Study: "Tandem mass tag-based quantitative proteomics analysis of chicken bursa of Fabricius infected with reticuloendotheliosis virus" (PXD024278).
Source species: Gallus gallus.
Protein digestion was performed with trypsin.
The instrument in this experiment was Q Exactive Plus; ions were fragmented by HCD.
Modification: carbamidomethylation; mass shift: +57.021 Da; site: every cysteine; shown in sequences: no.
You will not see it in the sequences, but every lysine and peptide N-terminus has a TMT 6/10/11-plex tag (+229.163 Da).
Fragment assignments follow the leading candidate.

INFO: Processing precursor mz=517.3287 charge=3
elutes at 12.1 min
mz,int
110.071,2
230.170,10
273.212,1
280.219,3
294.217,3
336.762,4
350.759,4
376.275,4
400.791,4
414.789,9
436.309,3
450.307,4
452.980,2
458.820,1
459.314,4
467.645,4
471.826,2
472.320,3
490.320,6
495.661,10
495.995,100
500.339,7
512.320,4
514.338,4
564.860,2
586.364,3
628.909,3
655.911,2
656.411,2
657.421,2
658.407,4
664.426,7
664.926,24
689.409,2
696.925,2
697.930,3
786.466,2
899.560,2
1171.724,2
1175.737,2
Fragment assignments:
  376.28 y1 +K
  294.22 b1 2+ +K
  350.76 b2 2+ +L
  414.79 b3 2+ +Q
  450.31 b4 2+ +A
  514.34 b5 2+ +Q
  459.31 y2-CH4SO
  658.41 y4-CH4SO
  786.47 y5-CH4SO
  496.00 prec-CH4SO 3+
  230.17 tag ion
Top hit: KLQAQM[Oxidation]K (confidence 0.90)
PTMs: oxidation on M6; Precursor mass error: +0.8 ppm; Explained intensity: 56%; Bond coverage: 6 of 6; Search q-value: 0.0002; Measured neutral mass: 1548.964 Da; Residues the ladder does not order: none